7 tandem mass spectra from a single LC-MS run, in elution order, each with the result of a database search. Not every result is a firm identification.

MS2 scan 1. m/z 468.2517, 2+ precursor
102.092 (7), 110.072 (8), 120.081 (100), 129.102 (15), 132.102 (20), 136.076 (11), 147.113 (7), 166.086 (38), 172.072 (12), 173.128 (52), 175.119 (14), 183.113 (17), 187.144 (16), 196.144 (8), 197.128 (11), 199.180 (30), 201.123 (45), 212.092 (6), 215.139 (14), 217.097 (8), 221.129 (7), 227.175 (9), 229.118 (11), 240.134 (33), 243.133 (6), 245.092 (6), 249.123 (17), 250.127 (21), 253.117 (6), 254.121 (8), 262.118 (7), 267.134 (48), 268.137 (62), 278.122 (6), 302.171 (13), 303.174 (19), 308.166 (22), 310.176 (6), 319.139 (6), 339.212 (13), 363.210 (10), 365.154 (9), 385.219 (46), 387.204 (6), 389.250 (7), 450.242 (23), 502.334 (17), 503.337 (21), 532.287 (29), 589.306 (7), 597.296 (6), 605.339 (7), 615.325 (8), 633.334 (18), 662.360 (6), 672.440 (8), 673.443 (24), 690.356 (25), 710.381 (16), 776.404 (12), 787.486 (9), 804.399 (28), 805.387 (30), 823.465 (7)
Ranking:
1) RLDFTGNL, 98%
Peak identities:
y1 132.102
b3 385.219
b4 532.287
b5 633.334
b6 690.356
b7 804.399
y2-NH3 229.118
b5-H2O 615.325
b5-H2O^2 308.166
a5 605.339
a6 662.360
a7 776.404
imm(F) 120.081

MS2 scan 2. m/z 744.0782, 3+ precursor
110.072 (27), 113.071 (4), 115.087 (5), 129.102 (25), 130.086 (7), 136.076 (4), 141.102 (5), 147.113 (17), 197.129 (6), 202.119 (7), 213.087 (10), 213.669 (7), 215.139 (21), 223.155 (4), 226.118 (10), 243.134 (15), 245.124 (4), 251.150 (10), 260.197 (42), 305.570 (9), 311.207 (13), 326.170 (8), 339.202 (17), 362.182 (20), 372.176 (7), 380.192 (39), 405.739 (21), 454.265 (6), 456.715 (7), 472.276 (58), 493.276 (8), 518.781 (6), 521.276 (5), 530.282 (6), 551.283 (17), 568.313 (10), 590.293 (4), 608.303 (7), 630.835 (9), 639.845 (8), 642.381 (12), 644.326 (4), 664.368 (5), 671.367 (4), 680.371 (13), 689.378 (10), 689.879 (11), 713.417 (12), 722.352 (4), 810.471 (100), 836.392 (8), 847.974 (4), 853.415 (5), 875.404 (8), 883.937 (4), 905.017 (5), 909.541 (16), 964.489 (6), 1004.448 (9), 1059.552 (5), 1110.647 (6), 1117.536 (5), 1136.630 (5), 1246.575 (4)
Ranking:
1) ELHLDNNKLSRVPAGLPDLK selected as M+1, 65%
2) ELHLDNN(+0.98)KLSRVPAGLPDLK, 20%
A deamidated peptide is hard to tell from a heavier isotope of the unmodified one.
Peak identities under the best match:
y1 147.113
y2 260.197
y4 472.276
y6 642.381
y7 713.417
y8 810.471
y8^2 405.739
y9 909.541
b2 243.134
b3 380.192
b4 493.276
b5 608.303
b6 722.352
b7 836.392
b8 964.489
y1-H2O 129.102
y1-NH3 130.086
y4-H2O 454.265
b3-H2O 362.182
b5-H2O 590.293
b9-H2O 1059.552
b9-H2O^2 530.282
a2 215.139
int(VP) 197.129
int(PD) 213.087
int(LH-CO) 223.155
int(PAG) 226.118
int(LH) 251.150
int(LPD) 326.170
int(PAGL) 339.202
int(PAGLPD) 551.283
imm(H) 110.072

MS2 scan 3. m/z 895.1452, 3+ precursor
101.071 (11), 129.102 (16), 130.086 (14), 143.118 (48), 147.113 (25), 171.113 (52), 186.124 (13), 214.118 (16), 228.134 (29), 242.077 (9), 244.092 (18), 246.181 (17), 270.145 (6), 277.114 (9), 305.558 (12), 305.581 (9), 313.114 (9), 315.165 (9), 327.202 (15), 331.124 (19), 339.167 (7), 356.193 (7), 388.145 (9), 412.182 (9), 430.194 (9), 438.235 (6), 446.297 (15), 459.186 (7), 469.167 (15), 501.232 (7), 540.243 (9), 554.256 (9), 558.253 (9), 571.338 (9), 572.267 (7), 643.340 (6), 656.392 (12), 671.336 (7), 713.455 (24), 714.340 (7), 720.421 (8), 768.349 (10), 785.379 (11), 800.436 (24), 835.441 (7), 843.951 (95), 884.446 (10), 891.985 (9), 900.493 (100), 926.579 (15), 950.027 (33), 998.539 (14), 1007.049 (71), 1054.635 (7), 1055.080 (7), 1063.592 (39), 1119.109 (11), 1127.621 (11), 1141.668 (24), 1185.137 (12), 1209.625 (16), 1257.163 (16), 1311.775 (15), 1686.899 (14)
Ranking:
1) VAGSDQLNVISC(+57.02)QGLSQGRPGISLVK, 99%
Peak identities:
y1 147.113
y2 246.181
y4 446.297
y7 713.455
y9 926.579
y10 1054.635
y11 1141.668
y11^2 571.338
y13 1311.775
y13^2 656.392
y14^2 720.421
y15^2 800.436
y16 1686.899
y16^2 843.951
y17^2 900.493
y18^2 950.027
y19^2 1007.049
y20^2 1063.592
y21^2 1127.621
y22^2 1185.137
y24^2 1257.163
b2 171.113
b3 228.134
b4 315.165
b5 430.194
b6 558.253
b7 671.336
b8 785.379
b9 884.446
y1-H2O 129.102
y1-NH3 130.086
y16-NH3^2 835.441
y17-NH3^2 891.985
y19-NH3^2 998.539
y20-NH3^2 1055.080
y21-NH3^2 1119.109
b5-H2O 412.182
b6-H2O 540.243
b8-NH3 768.349
a2 143.118
a7 643.340
int(NV-CO) 186.124
int(NV) 214.118
int(DQ) 244.092
int(SDQ-H2O) 313.114
int(LNV) 327.202
int(SDQ) 331.124
int(QLN) 356.193
int(GSDQ) 388.145
imm(Q) 101.071

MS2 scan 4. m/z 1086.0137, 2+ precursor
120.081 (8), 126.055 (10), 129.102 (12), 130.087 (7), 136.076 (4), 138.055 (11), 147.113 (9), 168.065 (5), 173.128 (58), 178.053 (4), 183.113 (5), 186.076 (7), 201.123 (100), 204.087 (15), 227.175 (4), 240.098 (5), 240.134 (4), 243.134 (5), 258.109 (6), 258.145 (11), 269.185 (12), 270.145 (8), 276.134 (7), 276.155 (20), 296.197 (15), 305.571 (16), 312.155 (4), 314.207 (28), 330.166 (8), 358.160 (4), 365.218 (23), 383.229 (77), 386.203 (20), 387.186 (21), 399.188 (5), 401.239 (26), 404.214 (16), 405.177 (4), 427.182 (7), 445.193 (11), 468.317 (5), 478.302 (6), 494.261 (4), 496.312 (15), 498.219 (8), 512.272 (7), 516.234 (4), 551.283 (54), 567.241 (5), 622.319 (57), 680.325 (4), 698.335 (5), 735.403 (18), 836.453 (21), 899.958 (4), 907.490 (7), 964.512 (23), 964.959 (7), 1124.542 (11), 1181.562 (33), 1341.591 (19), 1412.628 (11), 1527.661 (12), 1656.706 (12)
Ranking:
1) SLISIEDAC(+57.02)GC(+57.02)GATLAFQEK selected as M+1, 99%
Peak identities:
y1 147.113
y2 276.155
y3 404.214
y4 551.283
y5 622.319
y6 735.403
y7 836.453
y8 907.490
y9 964.512
y10 1124.542
y11 1181.562
y12 1341.591
y13 1412.628
y14 1527.661
y15 1656.706
b2 201.123
b3 314.207
b4 401.239
y1-H2O 129.102
y1-NH3 130.087
y2-H2O 258.145
y3-H2O 386.203
y3-NH3 387.186
b2-H2O 183.113
b3-H2O 296.197
b4-H2O 383.229
b5-H2O 496.312
a2 173.128
int(LI) 227.175
int(QE-H2O) 240.098
int(IE) 243.134
int(QE) 258.109
int(FQ) 276.134
int(SIE-H2O) 312.155
int(SIE) 330.166
int(IED) 358.160
int(FQE) 405.177
int(SIED) 445.193
imm(F) 120.081

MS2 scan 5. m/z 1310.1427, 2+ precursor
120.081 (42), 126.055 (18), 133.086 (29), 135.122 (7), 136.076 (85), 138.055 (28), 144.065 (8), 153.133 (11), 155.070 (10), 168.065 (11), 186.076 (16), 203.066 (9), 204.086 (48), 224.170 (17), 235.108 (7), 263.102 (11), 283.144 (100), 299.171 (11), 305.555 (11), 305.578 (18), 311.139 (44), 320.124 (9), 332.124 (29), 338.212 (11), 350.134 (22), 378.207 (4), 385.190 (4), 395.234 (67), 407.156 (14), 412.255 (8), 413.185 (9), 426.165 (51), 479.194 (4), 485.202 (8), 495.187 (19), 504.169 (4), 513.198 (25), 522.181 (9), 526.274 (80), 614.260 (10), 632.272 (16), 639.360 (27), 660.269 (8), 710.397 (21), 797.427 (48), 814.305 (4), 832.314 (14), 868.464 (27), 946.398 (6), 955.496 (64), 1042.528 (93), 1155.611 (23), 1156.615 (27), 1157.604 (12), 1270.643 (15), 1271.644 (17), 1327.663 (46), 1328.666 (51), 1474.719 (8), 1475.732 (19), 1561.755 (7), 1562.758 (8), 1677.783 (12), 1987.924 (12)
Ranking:
1) YFDSFGDLSSASAIM(+15.99)GNAKVKAHGK selected as M+2, 85%
Peak identities:
y11 1156.615
b2 311.139
b3 426.165
b4 513.198
b5 660.269
b7 832.314
b4-H2O 495.187
b7-H2O 814.305
a2 283.144
a4 485.202
a5 632.272
int(FGD) 320.124
int(FDS-H2O) 332.124
int(FDS) 350.134
int(DSFG) 407.156
imm(F) 120.081
imm(Y) 136.076

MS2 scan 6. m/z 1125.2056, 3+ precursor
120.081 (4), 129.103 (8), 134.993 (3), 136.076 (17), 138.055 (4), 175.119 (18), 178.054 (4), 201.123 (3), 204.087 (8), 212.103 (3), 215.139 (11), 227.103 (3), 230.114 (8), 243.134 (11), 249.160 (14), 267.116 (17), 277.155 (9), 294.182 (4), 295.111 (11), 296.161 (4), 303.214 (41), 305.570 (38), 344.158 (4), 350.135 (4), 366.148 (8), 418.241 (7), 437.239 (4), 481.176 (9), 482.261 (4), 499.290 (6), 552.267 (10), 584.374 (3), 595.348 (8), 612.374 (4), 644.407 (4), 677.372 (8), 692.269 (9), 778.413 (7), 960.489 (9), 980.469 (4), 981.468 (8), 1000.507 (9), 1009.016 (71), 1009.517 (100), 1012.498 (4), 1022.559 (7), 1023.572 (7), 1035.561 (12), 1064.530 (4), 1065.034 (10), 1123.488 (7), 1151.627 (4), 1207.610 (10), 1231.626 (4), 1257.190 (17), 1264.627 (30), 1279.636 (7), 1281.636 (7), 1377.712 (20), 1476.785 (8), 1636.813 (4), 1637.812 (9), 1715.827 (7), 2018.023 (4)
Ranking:
1) MYADRAMLSWEPPLEDGGSEITNYIIDKR selected as M+3, 90%
Peak identities:
y1 175.119
y2 303.214
y3 418.241
y5 644.407
y8 1022.559
y17^2 960.489
y18^2 1009.016
b2 295.111
b3 366.148
b4 481.176
y18-NH3^2 1000.507
y19-H2O^2 1064.530
a2 267.116
int(YAD) 350.135
int(EPPL) 437.239
int(PPLED) 552.267
imm(Y) 136.076
y18^2 iso1 1009.517
y19-H2O^2 iso1 1065.034

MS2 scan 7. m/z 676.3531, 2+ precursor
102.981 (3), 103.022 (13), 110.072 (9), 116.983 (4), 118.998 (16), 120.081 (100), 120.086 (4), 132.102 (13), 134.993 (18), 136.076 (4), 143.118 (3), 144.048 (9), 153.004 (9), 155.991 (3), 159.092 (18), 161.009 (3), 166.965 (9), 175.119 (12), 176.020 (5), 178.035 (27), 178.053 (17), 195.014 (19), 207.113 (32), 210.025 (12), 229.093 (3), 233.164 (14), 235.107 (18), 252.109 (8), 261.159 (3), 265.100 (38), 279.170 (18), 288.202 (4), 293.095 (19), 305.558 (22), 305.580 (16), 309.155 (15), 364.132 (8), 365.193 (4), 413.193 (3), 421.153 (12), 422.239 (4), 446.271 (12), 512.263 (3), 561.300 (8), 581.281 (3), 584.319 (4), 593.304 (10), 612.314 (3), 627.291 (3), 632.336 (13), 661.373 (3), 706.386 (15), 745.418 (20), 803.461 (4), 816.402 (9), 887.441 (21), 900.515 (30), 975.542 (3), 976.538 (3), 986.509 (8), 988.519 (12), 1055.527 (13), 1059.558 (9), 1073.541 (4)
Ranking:
1) FLDVHGFAVSFL, 90%
Peak identities:
y1 132.102
y2 279.170
b2 261.159
b5 612.314
b7 816.402
b8 887.441
b9 986.509
b10 1073.541
b10-H2O 1055.527
a2 233.164
a5 584.319
int(HGFA) 413.193
imm(H) 110.072
imm(F) 120.081

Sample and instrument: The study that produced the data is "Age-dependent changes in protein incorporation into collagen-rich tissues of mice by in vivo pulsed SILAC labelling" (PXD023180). In terms of species, the sample is from Mus musculus. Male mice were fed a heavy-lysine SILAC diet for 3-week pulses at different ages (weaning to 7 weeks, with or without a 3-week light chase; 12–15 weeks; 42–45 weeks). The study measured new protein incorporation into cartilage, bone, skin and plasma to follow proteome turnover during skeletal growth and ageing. Sample details: treatment: pulsed SILAC heavy lysine diet. The peptides come from proteins digested with trypsin. Precursors were fragmented using HCD.